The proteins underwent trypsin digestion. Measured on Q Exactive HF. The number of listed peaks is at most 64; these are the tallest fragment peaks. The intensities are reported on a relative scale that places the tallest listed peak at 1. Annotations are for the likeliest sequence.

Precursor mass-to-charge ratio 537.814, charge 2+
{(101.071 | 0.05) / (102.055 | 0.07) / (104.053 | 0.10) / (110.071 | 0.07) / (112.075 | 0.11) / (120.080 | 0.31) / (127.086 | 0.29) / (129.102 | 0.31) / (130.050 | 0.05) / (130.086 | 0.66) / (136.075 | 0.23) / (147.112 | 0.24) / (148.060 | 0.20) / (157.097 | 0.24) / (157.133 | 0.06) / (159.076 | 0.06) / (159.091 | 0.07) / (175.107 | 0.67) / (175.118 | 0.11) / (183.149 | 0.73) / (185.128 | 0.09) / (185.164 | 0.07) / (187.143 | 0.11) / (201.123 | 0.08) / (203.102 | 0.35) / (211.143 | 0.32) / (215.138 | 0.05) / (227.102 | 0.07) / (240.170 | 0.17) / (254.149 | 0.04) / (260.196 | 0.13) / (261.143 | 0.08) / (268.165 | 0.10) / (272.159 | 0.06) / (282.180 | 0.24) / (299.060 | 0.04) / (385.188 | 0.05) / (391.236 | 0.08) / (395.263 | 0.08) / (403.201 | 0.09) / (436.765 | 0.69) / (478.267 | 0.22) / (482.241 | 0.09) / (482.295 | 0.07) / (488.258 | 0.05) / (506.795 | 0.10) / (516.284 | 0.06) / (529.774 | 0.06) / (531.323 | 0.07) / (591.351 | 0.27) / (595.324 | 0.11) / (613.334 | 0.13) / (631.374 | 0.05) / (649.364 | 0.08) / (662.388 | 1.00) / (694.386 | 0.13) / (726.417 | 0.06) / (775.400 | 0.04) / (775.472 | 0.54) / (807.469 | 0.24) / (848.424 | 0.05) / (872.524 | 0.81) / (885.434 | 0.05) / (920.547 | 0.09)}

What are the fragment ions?
147.112 is y1; 260.196 is y2; 391.236 is y3; 478.267 is y4; 591.351 is y5; 662.388 is y6; 775.472 is y7; 872.524 is y8; 436.765 is y8^2; 203.102 is b2; 129.102 is y1-H2O; 130.086 is y1-NH3; 175.107 is a2; 272.159 is a3; 157.133 is int LA-CO; 183.149 is int PL-CO; 185.128 is int LA; 201.123 is int LS; 211.143 is int PL; 282.180 is int PLA; 395.263 is int PLAL; 403.201 is int ALSM; 482.295 is int PLALS; 613.334 is int PLALSM; 104.053 is immonium M

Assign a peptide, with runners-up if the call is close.
TTPLALSMLK, 0.99